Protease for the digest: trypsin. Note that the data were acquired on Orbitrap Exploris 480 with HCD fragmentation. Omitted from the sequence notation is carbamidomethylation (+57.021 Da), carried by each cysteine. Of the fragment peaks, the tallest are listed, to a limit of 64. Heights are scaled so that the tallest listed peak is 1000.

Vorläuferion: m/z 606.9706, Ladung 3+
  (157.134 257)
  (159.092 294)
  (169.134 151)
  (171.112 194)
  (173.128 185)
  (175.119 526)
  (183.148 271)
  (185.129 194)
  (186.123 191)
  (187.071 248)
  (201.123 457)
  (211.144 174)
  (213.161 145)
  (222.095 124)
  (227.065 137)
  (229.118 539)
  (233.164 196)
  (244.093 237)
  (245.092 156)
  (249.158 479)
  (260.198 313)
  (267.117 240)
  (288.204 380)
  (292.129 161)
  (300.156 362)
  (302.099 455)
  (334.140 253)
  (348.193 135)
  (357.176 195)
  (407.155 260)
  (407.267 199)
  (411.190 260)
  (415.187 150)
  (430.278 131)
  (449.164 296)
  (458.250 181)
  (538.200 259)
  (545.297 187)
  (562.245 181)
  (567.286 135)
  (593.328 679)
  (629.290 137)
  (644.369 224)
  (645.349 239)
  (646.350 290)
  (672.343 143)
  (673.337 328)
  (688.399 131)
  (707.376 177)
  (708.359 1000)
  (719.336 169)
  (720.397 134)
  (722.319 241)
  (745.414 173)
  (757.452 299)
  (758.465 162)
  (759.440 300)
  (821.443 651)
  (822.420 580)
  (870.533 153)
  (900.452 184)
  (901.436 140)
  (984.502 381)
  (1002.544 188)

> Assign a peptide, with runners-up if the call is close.
  MYQDLALYIDGEFIK, probability 99%

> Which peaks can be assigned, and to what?
| m/z | ion |
|---|---|
| 260.198 | y2 |
| 267.117 | a2 |
| 300.156 | int(DLA) |
| 302.099 | int(DGE) |
| 334.140 | int(GEF) |
| 348.193 | int(ALY) |
| 357.176 | int(QDL) |
| 407.155 | int(YQD) |
| 407.267 | y3 |
| 415.187 | int(IDGE) |
| 449.164 | int(DGEF) |
| 538.200 | b4 |
| 593.328 | y5 |
| 708.359 | y6 |
| 722.319 | b6 |
| 821.443 | y7 |
| 984.502 | y8 |

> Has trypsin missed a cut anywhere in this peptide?
None.

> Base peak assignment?
The ion y6 gives the peak at m/z 708.359; it corresponds to the last 6 residues (DGEFIK), charge 1+.

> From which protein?
Succinate-semialdehyde dehydrogenase (gabD, Q1LG97), residues 1 to 15.